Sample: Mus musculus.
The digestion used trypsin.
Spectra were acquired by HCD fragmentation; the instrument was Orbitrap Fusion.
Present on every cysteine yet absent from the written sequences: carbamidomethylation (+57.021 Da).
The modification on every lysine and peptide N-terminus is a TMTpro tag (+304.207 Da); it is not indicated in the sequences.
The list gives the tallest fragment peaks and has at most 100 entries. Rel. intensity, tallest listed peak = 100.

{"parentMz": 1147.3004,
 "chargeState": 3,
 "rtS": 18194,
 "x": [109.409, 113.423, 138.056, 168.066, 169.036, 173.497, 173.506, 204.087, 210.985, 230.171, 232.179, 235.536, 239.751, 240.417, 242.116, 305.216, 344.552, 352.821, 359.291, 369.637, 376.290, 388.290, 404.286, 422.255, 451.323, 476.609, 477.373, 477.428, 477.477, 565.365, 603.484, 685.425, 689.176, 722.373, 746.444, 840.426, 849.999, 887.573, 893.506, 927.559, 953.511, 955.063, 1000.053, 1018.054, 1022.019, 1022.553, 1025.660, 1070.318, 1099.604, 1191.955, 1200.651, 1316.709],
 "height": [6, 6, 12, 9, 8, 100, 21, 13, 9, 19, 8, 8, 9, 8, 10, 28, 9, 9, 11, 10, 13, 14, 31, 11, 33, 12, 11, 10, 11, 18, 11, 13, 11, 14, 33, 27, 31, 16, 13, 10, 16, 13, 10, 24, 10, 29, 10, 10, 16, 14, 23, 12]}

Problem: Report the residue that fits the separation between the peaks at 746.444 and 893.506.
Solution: Difference 147.062, in line with phenylalanine (F) (residue mass 147.068).

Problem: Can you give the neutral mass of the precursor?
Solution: The calculation (m/z − 1.00728) × 3 returns 3438.879 Da.

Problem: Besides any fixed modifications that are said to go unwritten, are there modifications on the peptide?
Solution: No, there is none to report.

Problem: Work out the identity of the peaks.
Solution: 305.216 whole tag; 376.290 a1; 404.286 b1; 451.323 y1; 565.365 y2; 746.444 b4; 840.426 y4; 849.999 b9++; 887.573 int. PFKPI; 893.506 b5; 953.511 y5; 955.063 b11++; 1022.553 b6; 1316.709 y8

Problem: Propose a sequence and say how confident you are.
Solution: VNIDFEPFKPINTSLYLCDNK [99%]

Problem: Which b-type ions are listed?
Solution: b1, b4, b5, b6, b9 and b11.

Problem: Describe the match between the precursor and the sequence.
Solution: Computed m/z 1147.2966, giving +3.3 ppm error.

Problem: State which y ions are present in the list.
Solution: y1, y2, y4, y5 and y8.

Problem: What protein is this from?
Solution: Eukaryotic peptide chain release factor subunit 1 (Etf1, Q8BWY3), residues 110 to 130.